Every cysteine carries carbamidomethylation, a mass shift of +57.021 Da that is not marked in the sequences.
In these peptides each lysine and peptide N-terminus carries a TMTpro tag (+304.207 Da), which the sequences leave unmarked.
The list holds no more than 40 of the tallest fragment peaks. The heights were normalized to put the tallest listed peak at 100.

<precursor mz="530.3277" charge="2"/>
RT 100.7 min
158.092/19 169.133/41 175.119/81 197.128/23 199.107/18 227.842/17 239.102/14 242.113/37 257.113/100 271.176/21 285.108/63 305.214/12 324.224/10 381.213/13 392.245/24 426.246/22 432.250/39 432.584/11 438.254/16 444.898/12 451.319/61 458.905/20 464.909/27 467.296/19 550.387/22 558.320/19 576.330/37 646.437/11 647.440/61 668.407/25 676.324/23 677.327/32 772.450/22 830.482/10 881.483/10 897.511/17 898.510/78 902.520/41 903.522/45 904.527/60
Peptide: SPSPVLR
ID confidence: fairly high, 95%
Modifications: only the fixed ones; Intensity explained: 24%; Bonds covered: 4 of 6; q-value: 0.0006; Source protein: Eukaryotic translation initiation factor 4 gamma 3 (EIF4G3, O43432); Organism: Homo sapiens; Observed mass: 1058.641 Da; Order taken from the database: P2-S3, P4-V5
Peak labels:
175.12,y1
668.41,y6
392.25,b1
576.33,b3
772.45,b5
158.09,y1-NH3
271.18,y2-NH3
467.30,y4-NH3
558.32,b3-H2O
381.21,int PSPV
305.21,cleaved tag

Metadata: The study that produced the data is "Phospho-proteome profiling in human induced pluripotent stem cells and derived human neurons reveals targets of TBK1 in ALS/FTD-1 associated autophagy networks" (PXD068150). Sample from Homo sapiens. Sample details: method: TMTpro 18-plex, Orbitrap HCD MS2. Cleaved with trypsin. Dissociation method: HCD.